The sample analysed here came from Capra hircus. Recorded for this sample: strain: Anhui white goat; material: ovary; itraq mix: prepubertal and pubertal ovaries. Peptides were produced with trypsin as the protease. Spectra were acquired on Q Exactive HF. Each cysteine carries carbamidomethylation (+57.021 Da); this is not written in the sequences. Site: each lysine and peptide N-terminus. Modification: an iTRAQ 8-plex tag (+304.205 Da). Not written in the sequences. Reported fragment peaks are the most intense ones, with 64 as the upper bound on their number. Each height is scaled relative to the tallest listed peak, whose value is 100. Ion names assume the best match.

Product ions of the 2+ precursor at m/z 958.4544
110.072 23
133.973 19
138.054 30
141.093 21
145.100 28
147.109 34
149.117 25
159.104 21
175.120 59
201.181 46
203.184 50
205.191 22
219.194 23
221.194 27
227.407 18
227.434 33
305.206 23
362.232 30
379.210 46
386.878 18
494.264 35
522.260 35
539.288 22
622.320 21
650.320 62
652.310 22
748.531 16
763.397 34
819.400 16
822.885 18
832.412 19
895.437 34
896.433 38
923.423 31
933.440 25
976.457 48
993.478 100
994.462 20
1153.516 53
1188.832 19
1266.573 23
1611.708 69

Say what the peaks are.
mz,ion
175.120,y1+
362.232,b1+
379.210,y3+
494.264,a2+
522.260,b2+
622.320,a3+
650.320,b3+
652.310,y6+
763.397,b4+
895.437,a5+
896.433,y8+
923.423,b5+
976.457,y9-NH3+
993.478,y9+
1153.516,y10+
1266.573,y11+

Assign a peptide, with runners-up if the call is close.
GCQLCPPFGSEGFR (99%)

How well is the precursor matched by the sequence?
Expected m/z 958.4584; deviation -4.2 ppm.

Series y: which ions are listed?
y1, y3, y6, y8, y9, y10 and y11.

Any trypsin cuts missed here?
No.

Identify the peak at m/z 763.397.
Peak at m/z 763.397, assigned b4+: the first 4 residues (GCQL), charge 1+.